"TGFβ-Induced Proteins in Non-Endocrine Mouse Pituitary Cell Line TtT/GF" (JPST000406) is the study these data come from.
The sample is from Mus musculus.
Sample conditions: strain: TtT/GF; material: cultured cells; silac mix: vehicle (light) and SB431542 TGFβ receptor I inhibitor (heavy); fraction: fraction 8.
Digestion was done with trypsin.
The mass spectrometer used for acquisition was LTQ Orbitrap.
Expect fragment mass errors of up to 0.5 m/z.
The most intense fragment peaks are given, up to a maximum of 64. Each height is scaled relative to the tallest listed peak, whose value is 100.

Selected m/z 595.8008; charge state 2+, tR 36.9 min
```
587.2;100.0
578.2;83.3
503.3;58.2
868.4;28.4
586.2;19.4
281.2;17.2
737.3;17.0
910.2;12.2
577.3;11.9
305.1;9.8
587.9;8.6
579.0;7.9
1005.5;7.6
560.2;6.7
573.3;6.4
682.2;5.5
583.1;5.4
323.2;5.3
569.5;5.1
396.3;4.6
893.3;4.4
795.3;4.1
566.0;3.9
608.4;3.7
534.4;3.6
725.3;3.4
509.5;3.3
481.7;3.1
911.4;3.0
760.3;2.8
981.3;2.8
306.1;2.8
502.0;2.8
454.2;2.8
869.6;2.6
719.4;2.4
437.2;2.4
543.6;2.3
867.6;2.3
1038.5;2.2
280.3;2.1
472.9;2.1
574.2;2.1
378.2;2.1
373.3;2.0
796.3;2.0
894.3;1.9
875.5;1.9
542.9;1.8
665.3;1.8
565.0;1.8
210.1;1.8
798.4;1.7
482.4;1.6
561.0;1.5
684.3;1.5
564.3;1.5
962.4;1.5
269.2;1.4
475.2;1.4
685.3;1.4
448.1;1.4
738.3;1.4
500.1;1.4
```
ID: ANHMEVLDAGK(+6)
Match confidence: 0.99
Calculated monoisotopic mass: 1189.5857 Da
Precursor error: +1.1 ppm
Matched intensity: 61%
Assignments:
281.2  y3
305.1  b3-18
323.2  b3
378.2  y4-18
396.3  y4
437.2  b4-17
454.2  b4
503.3  y9^2+
509.5  y5
566.0  b5-17
583.1  b5
587.2  p-18^2+
608.4  y6
682.2  b6
719.4  y7-18
737.3  y7
738.3  y7 isotope
795.3  b7
796.3  b7 isotope
868.4  y8
869.6  y8 isotope
893.3  b8-17
894.3  b8-17 isotope
910.2  b8
911.4  b8 isotope
981.3  b9
1005.5  y9
1038.5  b10